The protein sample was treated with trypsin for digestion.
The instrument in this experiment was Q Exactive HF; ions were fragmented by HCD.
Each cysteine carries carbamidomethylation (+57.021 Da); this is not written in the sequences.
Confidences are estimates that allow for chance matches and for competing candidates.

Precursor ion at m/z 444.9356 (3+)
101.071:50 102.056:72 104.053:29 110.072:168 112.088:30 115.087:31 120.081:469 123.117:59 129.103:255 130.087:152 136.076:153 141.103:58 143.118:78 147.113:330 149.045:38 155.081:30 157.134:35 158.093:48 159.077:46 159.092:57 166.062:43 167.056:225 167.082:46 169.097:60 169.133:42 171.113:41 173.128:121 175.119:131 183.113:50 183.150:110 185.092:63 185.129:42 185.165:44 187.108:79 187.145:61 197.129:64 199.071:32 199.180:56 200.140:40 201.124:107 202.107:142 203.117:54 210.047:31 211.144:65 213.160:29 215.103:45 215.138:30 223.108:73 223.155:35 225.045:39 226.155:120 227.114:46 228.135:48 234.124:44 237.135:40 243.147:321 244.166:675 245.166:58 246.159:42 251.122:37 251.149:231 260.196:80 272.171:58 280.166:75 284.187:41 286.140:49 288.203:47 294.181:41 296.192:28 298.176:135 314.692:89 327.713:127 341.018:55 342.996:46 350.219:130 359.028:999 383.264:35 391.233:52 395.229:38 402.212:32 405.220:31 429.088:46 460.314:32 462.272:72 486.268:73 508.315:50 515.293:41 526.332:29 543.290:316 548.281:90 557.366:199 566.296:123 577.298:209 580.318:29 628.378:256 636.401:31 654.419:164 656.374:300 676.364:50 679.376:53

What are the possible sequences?
LHVSELPPSLLK (0.99)

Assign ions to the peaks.
y1 (147.113); y2 (260.196); y3^2 (187.145); y4 (460.314); y5 (557.366); y6 (654.419); y6^2 (327.713); b2 (251.149); b3 (350.219); b5 (566.296); b6 (679.376); y1-18 (129.103); y1-17 (130.087); y6-18 (636.401); b5-18 (548.281); a2 (223.155); imm E (102.056); imm H (110.072)

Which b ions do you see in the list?
b2, b3, b5 and b6.